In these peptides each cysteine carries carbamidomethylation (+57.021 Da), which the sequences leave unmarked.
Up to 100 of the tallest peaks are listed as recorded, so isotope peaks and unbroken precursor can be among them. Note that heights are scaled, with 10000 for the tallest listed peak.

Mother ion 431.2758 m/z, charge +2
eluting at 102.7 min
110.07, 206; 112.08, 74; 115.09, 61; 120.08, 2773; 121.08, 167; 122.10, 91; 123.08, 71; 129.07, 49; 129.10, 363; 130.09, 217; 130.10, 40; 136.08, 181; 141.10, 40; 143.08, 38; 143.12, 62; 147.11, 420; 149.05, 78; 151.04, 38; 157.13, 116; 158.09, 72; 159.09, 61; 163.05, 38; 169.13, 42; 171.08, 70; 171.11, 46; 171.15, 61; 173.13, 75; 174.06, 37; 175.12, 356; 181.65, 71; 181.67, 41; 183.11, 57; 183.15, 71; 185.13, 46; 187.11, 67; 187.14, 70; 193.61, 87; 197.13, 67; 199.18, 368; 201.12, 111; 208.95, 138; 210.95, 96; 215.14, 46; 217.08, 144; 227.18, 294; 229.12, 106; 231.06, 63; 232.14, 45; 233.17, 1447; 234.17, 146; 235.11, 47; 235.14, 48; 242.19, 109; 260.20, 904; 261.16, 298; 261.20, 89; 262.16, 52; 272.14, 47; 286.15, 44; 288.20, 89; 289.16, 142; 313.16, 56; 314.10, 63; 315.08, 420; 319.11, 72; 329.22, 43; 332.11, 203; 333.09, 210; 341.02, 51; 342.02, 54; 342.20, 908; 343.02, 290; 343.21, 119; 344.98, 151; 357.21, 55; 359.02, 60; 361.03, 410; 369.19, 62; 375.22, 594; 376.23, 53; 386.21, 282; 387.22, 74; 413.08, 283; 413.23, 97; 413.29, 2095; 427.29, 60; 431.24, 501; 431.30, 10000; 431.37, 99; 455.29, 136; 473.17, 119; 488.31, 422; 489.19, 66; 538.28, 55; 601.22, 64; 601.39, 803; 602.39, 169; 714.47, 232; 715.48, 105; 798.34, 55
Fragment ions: y1 147.11 | y2 260.20 | y3 375.22 | y4 488.31 | y5 601.39 | y6 714.47 | b2 261.16 | y1-18 129.10 | y1-17 130.09 | y2-18 242.19 | y3-18 357.21 | a2 233.17 | int(LI-28) 199.18 | int(ID-28) 201.12 | int(LI) 227.18 | int(ID) 229.12 | int(IID) 342.20 | int(LIID) 455.29 | F immonium 120.08 | F immonium 13C 121.08 | a2 13C 234.17 | y2 13C 261.20 | b2 13C 262.16 | int(IID) 13C 343.21 | y3 13C 376.23 | y5 13C 602.39 | y6 13C 715.48
Call: FLIIDLK, high
Modified residues: none; Calculated mass: 860.5371 Da; Mass error: -0.1 ppm; Share of listed intensity explained: 37%; Cleavages seen: 6 of 6; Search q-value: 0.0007; From protein: Conserved protein (Rv1978, O53979); Location: 177-183; Species: Mycobacterium tuberculosis; Precursor neutral mass: 860.537 Da

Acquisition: Taxon: Mycobacterium tuberculosis H37Rv. Proteins were proteolysed with trypsin. The instrument in this experiment was Orbitrap Eclipse.